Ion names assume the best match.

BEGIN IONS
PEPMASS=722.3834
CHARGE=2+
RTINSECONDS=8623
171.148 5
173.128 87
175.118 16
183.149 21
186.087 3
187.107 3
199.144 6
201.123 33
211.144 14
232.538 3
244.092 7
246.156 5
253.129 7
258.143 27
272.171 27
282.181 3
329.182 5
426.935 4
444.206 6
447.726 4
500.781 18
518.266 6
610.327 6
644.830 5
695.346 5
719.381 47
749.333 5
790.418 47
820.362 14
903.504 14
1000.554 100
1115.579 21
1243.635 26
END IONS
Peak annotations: [(175.118, "y1+"), (272.171, "y2+"), (719.381, "y6+"), (790.418, "y7+"), (903.504, "y8+"), (1000.554, "y9+"), (500.781, "y9++"), (1115.579, "y10+"), (1243.635, "y12+"), (201.123, "b2+"), (258.143, "b3+"), (329.182, "b4+"), (444.206, "b5+"), (173.128, "a2+"), (183.149, "internal PL-CO"), (211.144, "internal PL"), (244.092, "internal GAD"), (282.181, "internal PLA")]
Proposed peptide: SIGADPLAGYLNPR
P(correct): 99%
Modifications: none
Precursor mass error: +0.3 ppm
Backbone bonds with an ion: 9 of 13
Species: Pseudomonas aeruginosa
Precursor neutral mass: 1442.752 Da

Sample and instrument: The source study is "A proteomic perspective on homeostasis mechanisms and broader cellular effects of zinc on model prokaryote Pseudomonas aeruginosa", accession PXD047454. The sample was prepared from Pseudomonas aeruginosa PAO1. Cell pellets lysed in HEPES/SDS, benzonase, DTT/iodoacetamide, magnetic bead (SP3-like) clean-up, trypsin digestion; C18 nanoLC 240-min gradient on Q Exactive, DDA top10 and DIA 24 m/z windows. Conditions of this sample: material: cells; medium: M9 minimal medium; time: 16 h (mid-log phase). Proteins were cut into peptides with trypsin. Mass spectrometer used: Q Exactive.